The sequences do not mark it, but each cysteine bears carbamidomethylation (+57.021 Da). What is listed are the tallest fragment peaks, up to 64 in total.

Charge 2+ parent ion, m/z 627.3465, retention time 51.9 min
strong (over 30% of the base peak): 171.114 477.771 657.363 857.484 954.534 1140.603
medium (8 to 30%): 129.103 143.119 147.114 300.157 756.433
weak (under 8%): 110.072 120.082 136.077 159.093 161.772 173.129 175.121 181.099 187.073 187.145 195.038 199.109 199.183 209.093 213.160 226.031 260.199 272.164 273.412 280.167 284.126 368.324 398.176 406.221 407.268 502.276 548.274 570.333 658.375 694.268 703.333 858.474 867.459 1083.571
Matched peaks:
y1	147.114
y2	260.199
y3	407.268
y4	570.333
y5	657.363
y6	756.433
y7	857.484
y8	954.534
y8++	477.771
y9	1083.571
y10	1140.603
b2	171.114
b3	300.157
y1-H2O	129.103
a2	143.119
a3	272.164
internal PT-H2O	181.099
internal GQ(deam)	187.073
internal PT	199.109
internal GQ(deam)P	284.126
internal SYF	398.176
internal PTVSY	548.274
Imm-F	120.082
Imm-Y	136.077
Proposed sequence: IGQ(deam)PTVSYFLK (prob. 0.99)
Modifications: deamidation on Q3 | Molecular formula: C60H92N12O17 | Stretches of unproven order: none

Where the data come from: Organism: Homo sapiens. The protease here was trypsin. These are HCD spectra.